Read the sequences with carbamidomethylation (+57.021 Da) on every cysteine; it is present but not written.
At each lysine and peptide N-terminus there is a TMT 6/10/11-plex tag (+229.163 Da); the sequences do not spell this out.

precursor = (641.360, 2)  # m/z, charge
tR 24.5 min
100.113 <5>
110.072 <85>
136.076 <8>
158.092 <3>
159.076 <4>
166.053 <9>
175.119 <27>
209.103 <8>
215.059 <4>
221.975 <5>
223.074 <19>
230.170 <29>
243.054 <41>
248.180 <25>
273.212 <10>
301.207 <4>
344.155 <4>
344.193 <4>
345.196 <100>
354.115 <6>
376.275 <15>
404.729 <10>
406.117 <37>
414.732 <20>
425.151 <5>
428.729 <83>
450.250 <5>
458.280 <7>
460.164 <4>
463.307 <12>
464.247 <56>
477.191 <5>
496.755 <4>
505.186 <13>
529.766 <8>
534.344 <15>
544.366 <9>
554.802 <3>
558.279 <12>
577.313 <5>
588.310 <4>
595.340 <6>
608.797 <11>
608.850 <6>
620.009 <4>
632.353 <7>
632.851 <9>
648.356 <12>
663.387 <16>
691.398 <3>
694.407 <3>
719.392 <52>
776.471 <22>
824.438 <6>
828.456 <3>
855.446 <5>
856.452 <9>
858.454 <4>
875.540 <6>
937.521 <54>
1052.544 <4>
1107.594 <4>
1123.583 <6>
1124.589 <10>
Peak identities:
110.072,Imm-H
158.092,y1-NH3
175.119,y1
230.170,cleaved tag
344.155,y3-NH3
344.193,y6++
345.196,b1
404.729,b5++
458.280,b2
588.310,y5
595.340,b3
632.353,precursor-H2O++
632.851,precursor-NH3++
694.407,b4
824.438,y7
937.521,y8
1107.594,b8
Possible identities:
* N[Deamidated]LHVNIGER [0.99]
Molecular formula: C52[13C]4H93N16[15N]O17
Calculated monoisotopic mass: 1280.7040 Da
Matched intensity: 36%
Bonds covered: 6 of 8
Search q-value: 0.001
Protein: ABC transporter ATP-binding protein (DQK91_11760, A0A6P1ZJG6)
Protein positions: 6-14
Residues whose order the peaks leave open: I6-E8

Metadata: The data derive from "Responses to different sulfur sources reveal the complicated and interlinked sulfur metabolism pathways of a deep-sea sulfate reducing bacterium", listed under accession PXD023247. Origin (species): Oceanidesulfovibrio marinus. Sample conditions: run type: fraction series; strain: CS1; material: cells. Proteins were cut into peptides with trypsin. These are HCD spectra acquired on Q Exactive Plus.